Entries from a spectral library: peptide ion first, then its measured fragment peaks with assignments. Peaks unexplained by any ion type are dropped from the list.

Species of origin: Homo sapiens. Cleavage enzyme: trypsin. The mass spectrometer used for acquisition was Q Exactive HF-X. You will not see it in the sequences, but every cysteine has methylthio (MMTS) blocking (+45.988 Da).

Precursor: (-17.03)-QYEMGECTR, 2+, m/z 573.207
102.055	295	imm E
136.075	201	imm Y
175.118	251	y1
247.107	493	a2
275.102	300	b2
404.142	404	b3
425.161	411	y3
554.202	137	y4
611.227	999	y5
742.266	454	y6
Certainty: 99%

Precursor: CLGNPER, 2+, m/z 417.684
112.087	85	imm R-NH3
122.010	134	a1
157.109	47	y1-H2O
158.093	182	y1-NH3
172.072	65	int. GN
175.119	958	y1
199.108	141	int. PE-CO
212.104	49	int. NP
227.102	244	int. PE
235.094	999	a2
263.088	72	b2
269.123	100	int. GNP
287.135	64	y2-NH3
304.161	36	y2
383.208	37	y3-H2O
384.188	405	y3-NH3
401.215	286	y3
498.231	70	y4-NH3
515.257	60	y4
555.255	42	y5-NH3
572.279	640	y5
685.367	47	y6
Certainty: 99%